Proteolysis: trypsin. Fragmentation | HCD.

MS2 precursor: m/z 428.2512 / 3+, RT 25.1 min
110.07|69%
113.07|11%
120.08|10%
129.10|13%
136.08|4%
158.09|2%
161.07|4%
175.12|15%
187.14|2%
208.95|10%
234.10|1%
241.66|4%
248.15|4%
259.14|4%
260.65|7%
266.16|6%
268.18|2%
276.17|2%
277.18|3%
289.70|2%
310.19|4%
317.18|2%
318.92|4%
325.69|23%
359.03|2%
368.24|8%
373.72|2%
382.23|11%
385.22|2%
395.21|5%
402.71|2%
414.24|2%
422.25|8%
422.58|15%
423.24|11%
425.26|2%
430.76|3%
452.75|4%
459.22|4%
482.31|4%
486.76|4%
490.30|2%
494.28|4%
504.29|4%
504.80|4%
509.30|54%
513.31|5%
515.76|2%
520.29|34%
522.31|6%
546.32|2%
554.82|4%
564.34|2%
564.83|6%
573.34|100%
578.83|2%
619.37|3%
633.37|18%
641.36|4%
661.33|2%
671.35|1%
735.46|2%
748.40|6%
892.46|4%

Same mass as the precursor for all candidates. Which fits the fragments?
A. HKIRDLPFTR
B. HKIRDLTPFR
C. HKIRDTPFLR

It's A: HKIRDLPFTR.

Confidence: high, 99%
Identified fragments:
  573.34 y9^2+
  110.07 immonium H
  509.30 y8^2+
  520.29 y4
  325.69 b5^2+
  633.37 y5
  422.58 precursor-NH3^3+
  175.12 y1
  382.23 b6^2+
  423.24 y3
  120.08 immonium F
  422.25 precursor-H2O^3+
  260.65 y4^2+
  564.83 y9-NH3^2+
  266.16 b2
  748.40 y6
  513.31 internal KIRD
  504.80 b8^2+ M+1
  504.29 b8^2+
  259.14 y2-NH3
  248.15 b2-H2O
  554.82 b9^2+
  452.75 y7^2+
  430.76 b7^2+
  276.17 y2
  564.34 y9-H2O^2+
  385.22 internal IRD
  158.09 y1-NH3
  268.18 b4^2+
  373.72 b6-NH3^2+
  317.18 b5-NH3^2+